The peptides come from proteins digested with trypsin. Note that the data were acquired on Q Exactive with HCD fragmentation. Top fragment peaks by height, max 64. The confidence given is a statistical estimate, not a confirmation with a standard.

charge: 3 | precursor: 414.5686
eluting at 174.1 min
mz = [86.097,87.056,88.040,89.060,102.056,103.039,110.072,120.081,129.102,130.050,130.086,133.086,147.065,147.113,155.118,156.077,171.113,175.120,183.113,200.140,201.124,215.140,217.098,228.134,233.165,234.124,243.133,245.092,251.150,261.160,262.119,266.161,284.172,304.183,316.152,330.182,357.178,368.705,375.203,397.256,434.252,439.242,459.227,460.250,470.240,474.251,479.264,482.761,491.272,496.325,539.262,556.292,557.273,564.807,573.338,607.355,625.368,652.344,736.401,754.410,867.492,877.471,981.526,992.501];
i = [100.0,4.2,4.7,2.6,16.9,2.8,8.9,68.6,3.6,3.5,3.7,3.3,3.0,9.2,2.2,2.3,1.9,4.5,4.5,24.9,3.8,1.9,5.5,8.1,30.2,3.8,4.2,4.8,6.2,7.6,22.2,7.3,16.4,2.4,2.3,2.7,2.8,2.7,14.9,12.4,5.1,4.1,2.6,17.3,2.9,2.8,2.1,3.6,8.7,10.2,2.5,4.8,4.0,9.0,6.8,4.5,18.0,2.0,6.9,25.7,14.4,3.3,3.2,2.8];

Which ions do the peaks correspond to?
147.11 y1 | 284.17 y2 | 397.26 y3 | 496.33 y4 | 625.37 y5 | 754.41 y6 | 867.49 y7 | 434.25 y7(2+) | 491.27 y8(2+) | 564.81 y9(2+) | 261.16 b2 | 375.20 b3 | 129.10 y1-H2O | 130.09 y1-NH3 | 266.16 y2-H2O | 607.36 y5-H2O | 304.18 y5-H2O(2+) | 736.40 y6-H2O | 368.71 y6-H2O(2+) | 482.76 y8-NH3(2+) | 556.29 y9-NH3(2+) | 233.17 a2 | 200.14 internal-NL-CO | 215.14 internal-LE-CO | 228.13 internal-NL | 234.12 internal-FN-CO | 243.13 internal-LE | 251.15 internal-LH | 262.12 internal-FN | 357.18 internal-NLE | 479.26 internal-EVLH | 86.10 L/I immonium | 87.06 N immonium | 102.06 E immonium | 110.07 H immonium | 120.08 F immonium

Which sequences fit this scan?
LFNLEEVLHK [0.99]

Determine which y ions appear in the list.
y1, y2, y3, y4, y5, y6, y7, y8 and y9.

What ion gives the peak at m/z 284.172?
What appears at m/z 284.172 is y2, namely the last 2 residues (HK), charge 1+.

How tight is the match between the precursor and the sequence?
The computed m/z is 414.5678; the error is therefore +1.9 ppm.

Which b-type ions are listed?
b2 and b3.